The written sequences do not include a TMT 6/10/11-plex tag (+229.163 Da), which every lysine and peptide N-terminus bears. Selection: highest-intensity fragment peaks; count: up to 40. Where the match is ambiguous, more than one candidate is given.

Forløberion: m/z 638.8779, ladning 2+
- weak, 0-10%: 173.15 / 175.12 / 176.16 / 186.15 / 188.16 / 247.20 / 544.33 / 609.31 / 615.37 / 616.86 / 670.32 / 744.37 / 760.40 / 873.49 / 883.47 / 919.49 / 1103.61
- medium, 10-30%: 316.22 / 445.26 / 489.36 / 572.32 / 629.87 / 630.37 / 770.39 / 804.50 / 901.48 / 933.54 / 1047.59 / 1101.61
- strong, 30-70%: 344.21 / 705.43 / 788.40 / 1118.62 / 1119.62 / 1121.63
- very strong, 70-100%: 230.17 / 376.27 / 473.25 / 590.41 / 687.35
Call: NEVDTIK
Estimated probability: 0.99
Modified residues: only the fixed ones | Molecular formula: C50[13C]8H99N11[15N]2O18 | Calculated monoisotopic mass: 1275.7440 Da | Precursor error: -2.2 ppm | Precursor neutral mass: 1275.741 Da | Order not shown by the fragments: none
Labelled peaks: cleaved tag (230.17); a1 (316.22); b1 (344.21); y1 (376.27); a2 (445.26); b2 (473.25); y2 (489.36); a3 (544.33); b3 (572.32); y3 (590.41); prec-H2O++ (629.87); prec-NH3++ (630.37); b4-NH3 (670.32); b4 (687.35); y4 (705.43); a5 (760.40); b5-H2O (770.39); b5 (788.40); y5 (804.50); a6 (873.49); b6-H2O (883.47); b6 (901.48); y6 (933.54)

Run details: This sample is of Drosophila melanogaster origin. Recorded for this sample: run type: fraction series; strain: w1118; material: thorax (skeletal muscle), male; mixed conditions: age 1 week and 8 weeks; fraction: 4. Protease used: trypsin. Instrument and fragmentation method: Orbitrap Fusion, HCD.